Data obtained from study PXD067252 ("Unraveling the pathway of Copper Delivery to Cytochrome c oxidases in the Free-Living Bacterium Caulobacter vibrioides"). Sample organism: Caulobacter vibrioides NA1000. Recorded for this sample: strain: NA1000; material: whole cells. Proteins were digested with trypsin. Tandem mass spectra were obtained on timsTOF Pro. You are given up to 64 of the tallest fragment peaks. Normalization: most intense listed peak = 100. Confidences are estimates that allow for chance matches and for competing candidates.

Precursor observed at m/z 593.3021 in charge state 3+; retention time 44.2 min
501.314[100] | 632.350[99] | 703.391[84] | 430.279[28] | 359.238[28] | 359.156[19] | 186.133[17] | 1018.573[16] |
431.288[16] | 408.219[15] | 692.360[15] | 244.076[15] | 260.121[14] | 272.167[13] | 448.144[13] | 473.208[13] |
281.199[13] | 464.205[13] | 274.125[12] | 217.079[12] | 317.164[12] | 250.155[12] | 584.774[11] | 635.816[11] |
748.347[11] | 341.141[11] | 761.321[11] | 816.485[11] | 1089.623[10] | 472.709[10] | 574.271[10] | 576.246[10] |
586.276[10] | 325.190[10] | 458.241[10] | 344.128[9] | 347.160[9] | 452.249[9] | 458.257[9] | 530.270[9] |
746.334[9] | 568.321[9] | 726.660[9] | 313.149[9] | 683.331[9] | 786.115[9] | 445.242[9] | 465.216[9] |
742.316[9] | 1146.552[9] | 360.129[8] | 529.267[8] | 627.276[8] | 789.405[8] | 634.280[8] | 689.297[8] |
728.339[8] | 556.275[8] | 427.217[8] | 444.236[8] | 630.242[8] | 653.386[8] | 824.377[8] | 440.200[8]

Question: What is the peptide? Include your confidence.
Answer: TDAALC(+57.02)GATTLAMAALAR
Estimated probability: 99%

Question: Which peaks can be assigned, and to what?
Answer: b_2 = 217.079 | a_3 = 260.121 | LC(+57.02) internal = 274.125 | b_4-18 = 341.141 | b_4 = 359.156 | y_3 = 359.238 | y_4 = 430.279 | y_5 = 501.314 | y_6 = 632.350 | b_7 = 689.297 | y_7 = 703.391 | b_8-18 = 742.316 | y_8 = 816.485 | y_10 = 1018.573 | y_11 = 1089.623 | b_12 = 1146.552

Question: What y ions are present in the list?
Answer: y3, y4, y5, y6, y7, y8, y10 and y11.

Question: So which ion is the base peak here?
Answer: m/z 501.314 corresponds to y_5, i.e. the last 5 residues (AALAR), charge 1+.

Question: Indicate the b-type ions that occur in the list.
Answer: b2, b4, b7 and b12.